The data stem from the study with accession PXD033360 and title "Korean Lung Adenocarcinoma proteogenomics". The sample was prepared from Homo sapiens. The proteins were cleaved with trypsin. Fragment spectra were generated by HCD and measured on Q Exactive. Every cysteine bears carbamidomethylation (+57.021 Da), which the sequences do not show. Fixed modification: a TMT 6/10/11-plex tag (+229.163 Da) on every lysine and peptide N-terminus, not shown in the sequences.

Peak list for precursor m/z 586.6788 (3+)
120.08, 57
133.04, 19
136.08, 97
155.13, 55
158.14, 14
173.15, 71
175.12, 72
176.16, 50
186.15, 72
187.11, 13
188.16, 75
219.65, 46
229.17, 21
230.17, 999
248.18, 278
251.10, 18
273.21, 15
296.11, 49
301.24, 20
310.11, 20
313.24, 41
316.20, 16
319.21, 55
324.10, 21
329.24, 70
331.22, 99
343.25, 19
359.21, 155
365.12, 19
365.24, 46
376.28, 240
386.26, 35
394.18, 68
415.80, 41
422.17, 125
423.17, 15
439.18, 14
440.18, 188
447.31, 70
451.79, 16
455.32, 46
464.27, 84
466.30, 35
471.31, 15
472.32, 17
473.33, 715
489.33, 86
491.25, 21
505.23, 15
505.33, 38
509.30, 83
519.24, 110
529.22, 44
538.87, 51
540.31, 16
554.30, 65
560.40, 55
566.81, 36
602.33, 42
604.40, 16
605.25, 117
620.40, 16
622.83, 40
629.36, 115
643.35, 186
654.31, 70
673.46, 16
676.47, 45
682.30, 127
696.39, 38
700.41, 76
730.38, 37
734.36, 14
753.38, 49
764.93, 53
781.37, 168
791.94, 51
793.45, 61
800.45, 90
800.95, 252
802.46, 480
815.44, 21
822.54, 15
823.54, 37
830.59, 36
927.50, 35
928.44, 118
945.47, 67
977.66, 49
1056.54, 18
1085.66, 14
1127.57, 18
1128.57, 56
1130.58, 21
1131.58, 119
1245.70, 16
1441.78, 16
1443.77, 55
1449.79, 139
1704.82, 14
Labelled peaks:
y1 376.28
y2 473.33
y3 830.59
y3++ 415.80
y4 977.66
y4++ 489.33
y5++ 538.87
y6++ 620.40
y7++ 700.41
b1 359.21
b2 519.24
b3 682.30
b4 781.37
b5 928.44
b6++ 643.35
y2-H2O 455.32
a1 331.22
a2 491.25
a3 654.31
a4 753.38
int CYV 423.17
int VFK 604.40
Imm-F 120.08
Imm-C(cam) 133.04
Imm-Y 136.08
intact tag 230.17
Potential peptides:
  ECYVFKPK (secure)
PTMs: only the fixed ones | Error: -0.5 ppm | Share of listed intensity explained: 46% | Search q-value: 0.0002 | Protein match: Cytosolic phospholipase A2 (PLA2G4A, P47712) | Location: 619-626 | Protein's organism: Homo sapiens | Order not fixed by the main ion series: none